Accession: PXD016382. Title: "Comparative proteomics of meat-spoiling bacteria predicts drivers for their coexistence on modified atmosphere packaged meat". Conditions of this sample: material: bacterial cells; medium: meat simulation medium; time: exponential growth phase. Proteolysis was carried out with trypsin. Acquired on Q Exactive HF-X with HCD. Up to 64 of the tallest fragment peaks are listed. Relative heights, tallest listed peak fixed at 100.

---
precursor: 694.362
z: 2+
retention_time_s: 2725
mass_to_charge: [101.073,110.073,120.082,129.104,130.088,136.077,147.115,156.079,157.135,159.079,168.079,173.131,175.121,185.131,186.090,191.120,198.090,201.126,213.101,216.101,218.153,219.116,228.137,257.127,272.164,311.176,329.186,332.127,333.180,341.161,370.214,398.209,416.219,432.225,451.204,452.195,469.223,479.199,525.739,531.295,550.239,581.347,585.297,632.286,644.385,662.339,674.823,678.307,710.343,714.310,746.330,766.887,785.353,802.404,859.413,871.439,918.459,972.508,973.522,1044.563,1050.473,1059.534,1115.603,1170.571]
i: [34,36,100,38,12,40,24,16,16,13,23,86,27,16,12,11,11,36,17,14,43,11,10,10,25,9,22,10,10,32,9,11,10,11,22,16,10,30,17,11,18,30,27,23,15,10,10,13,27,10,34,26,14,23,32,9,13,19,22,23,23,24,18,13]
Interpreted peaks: y1+ +H = 156.079; y2+ +G = 213.101; y4+ +GA = 341.161; y5+ +Q = 469.223; y6+ +Y = 632.286; y7+ +N = 746.330; y8+ +L = 859.413; y9+ +L = 972.508; y10+ +S = 1059.534; b2+ +TV = 201.126; b3+ +Q = 329.186; b4+ +S = 416.219; y5-NH3+ = 452.195; y11-NH3+ = 1170.571; y11-H2O++ = 585.297; b3-H2O+ = 311.176; b4-H2O+ = 398.209; a2+ = 173.131; internal GAG = 186.090; internal QGA = 257.127; Imm-Q = 101.073; Imm-H = 110.073; Imm-Y = 136.077
Shortlist:
1. TVQSLLNYQGAGH, 0.99
Modifications: none | Chemical formula: C60H94N18O20 | Explained intensity: 41% | Protein match: Aldehyde-alcohol dehydrogenase (adhE, A0AB35G039) | Species: Leuconostoc gelidum | Residues the ladder does not order: T1-V2, G10-A11